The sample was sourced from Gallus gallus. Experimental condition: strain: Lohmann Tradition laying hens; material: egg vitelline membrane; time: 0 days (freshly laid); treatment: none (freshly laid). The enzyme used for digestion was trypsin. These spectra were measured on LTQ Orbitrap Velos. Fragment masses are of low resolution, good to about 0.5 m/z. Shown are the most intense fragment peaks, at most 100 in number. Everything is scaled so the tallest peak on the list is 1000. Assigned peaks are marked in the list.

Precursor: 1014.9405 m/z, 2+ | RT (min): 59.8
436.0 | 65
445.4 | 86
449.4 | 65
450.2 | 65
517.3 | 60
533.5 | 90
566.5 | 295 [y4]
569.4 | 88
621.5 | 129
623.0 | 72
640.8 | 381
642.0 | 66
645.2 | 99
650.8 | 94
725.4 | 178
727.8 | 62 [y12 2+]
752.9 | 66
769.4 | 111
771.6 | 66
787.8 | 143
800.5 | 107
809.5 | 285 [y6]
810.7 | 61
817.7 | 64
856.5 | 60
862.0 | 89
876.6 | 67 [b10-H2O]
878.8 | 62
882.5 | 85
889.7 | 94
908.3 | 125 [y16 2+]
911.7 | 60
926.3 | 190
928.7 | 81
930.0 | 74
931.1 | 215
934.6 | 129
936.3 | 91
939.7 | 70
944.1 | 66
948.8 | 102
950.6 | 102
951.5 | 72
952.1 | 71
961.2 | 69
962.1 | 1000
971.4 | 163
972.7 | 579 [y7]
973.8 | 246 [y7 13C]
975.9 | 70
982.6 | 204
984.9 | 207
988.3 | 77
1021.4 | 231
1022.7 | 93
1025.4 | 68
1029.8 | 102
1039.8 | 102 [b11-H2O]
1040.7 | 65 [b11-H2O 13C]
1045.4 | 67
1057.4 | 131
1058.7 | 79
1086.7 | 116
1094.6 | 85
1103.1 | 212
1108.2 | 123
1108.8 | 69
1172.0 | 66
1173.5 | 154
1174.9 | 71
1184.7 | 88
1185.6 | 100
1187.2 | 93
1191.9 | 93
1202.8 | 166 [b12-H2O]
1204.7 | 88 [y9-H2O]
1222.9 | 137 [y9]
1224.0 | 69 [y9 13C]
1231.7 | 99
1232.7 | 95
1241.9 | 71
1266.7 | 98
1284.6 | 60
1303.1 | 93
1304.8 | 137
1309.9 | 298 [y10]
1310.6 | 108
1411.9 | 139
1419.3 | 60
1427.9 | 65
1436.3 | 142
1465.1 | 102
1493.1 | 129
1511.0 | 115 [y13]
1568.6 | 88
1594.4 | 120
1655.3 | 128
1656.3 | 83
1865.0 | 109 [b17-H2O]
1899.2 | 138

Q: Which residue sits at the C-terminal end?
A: K (lysine).

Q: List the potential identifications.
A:
- ITC(cam)SGGGSSSYYGWYQQK [almost certain]